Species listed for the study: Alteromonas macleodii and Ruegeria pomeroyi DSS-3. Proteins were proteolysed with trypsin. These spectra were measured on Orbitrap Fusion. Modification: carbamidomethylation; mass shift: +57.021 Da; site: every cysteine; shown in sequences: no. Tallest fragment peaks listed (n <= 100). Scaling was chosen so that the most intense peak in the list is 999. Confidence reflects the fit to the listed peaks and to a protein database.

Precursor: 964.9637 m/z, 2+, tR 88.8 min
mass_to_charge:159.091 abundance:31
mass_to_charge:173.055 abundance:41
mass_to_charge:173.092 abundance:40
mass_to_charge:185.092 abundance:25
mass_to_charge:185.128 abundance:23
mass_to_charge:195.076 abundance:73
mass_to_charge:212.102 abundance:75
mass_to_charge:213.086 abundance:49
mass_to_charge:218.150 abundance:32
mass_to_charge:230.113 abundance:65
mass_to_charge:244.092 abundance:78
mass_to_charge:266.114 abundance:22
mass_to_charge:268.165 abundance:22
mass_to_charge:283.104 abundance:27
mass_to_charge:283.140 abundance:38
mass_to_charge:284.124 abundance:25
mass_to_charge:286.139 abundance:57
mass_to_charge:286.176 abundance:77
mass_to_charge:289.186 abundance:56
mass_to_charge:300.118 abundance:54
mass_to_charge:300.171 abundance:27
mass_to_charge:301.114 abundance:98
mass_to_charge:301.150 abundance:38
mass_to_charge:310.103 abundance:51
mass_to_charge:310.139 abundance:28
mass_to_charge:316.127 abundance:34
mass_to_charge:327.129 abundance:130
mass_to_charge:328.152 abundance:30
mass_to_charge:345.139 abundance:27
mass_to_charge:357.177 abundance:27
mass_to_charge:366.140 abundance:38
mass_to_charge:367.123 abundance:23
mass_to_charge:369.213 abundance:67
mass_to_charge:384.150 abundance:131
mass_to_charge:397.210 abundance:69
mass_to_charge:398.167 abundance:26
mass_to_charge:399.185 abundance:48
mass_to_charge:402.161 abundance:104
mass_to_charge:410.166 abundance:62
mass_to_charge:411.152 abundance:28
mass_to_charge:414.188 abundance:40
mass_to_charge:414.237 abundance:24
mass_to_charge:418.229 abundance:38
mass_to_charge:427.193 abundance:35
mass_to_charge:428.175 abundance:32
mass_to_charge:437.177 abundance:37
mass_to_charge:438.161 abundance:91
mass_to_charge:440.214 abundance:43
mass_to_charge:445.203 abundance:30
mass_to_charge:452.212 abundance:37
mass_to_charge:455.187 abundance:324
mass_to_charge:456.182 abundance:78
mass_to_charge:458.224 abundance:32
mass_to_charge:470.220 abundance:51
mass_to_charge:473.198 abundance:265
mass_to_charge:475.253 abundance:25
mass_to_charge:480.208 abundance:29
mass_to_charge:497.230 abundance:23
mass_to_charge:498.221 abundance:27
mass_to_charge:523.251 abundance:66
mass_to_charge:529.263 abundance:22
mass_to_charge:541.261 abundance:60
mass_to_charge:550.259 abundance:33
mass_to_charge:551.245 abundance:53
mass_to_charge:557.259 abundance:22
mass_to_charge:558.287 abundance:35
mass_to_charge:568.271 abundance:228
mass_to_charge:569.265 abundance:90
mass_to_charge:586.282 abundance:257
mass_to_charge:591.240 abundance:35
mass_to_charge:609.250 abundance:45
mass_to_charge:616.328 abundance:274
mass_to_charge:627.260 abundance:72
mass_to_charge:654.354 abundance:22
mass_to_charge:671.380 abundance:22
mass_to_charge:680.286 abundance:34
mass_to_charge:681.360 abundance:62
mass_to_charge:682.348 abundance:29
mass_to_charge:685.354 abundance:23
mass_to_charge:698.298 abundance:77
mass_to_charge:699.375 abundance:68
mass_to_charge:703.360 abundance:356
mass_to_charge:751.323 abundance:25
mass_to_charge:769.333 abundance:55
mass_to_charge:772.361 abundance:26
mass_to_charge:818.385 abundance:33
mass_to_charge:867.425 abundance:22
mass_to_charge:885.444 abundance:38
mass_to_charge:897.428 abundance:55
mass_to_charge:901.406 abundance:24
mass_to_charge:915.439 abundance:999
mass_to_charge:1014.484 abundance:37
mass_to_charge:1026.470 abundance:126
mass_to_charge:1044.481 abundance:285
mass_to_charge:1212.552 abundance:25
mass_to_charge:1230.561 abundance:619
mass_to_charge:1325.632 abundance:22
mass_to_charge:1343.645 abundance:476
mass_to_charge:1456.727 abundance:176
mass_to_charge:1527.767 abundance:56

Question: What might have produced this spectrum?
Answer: GDQTAIIWEPDSPTEAAK, 99%

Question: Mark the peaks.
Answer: {"immonium W": 159.091, "b2": 173.055, "internal TA": 173.092, "internal SP": 185.092, "internal AI": 185.128, "internal QT-H2O": 212.102, "internal PD": 213.086, "y2": 218.150, "internal QT": 230.113, "internal DQ": 244.092, "internal TAI-H2O": 268.165, "b3-H2O": 283.104, "internal QTA-H2O": 283.140, "internal SPT": 286.139, "internal TAI": 286.176, "y3": 289.186, "internal PDS": 300.118, "internal IW": 300.171, "b3": 301.114, "internal QTA": 301.150, "internal WE": 316.127, "internal DQT-H2O": 327.129, "internal DQT": 345.139, "b4-H2O": 384.150, "internal PTEA": 399.185, "b4": 402.161, "internal QTAI": 414.237, "y4": 418.229, "a5": 445.203, "b5-H2O": 455.187, "y9++": 458.224, "internal PTEAA": 470.220, "b5": 473.198, "internal PDSPT": 498.221, "a6": 558.287, "b6-H2O": 568.271, "b6": 586.282, "y6": 616.328, "internal PDSPTE": 627.260, "b7-H2O": 681.360, "y7-H2O": 685.354, "y7": 703.360, "y8": 818.385, "b8": 885.444, "y9-H2O": 897.428, "y9": 915.439, "b9": 1014.484, "y10-H2O": 1026.470, "y10": 1044.481, "y11-H2O": 1212.552, "y11": 1230.561, "y12-H2O": 1325.632, "y12": 1343.645, "y13": 1456.727, "y14": 1527.767}